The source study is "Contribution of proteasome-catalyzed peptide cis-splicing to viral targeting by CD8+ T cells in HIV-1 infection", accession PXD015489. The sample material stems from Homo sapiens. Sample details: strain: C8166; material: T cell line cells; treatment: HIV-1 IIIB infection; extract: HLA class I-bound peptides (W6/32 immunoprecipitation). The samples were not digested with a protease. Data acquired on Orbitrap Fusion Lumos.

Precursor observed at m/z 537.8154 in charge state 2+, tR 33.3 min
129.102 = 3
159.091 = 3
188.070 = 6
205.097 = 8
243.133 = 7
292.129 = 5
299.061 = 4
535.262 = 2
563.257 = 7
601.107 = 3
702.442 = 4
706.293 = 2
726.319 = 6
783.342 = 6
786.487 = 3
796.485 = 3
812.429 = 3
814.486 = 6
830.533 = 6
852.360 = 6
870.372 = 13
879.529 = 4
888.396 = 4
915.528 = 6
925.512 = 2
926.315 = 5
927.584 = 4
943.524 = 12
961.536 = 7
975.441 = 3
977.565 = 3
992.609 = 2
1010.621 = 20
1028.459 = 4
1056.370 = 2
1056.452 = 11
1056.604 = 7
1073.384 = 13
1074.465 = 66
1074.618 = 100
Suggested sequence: M[Oxidation]PKVKTIEL (fairly high)
Modifications: oxidation on M1
Calculated mass: 1073.6155 Da
Precursor error: +0.7 ppm
Matched intensity: 41%
Bond coverage: 5 of 8
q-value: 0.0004
Protein: Endoplasmic reticulum aminopeptidase 2 (ERAP2, Q6P179)
Residues: 236-244
Neutral mass: 1073.616 Da
Peak annotations:
243.13,y2-H2O
702.44,y6
786.49,a7
796.49,b7-H2O
814.49,b7
830.53,y7
879.53,b8-CH4SO
915.53,a8
925.51,b8-H2O
927.58,y8
943.52,b8
1074.62,precursor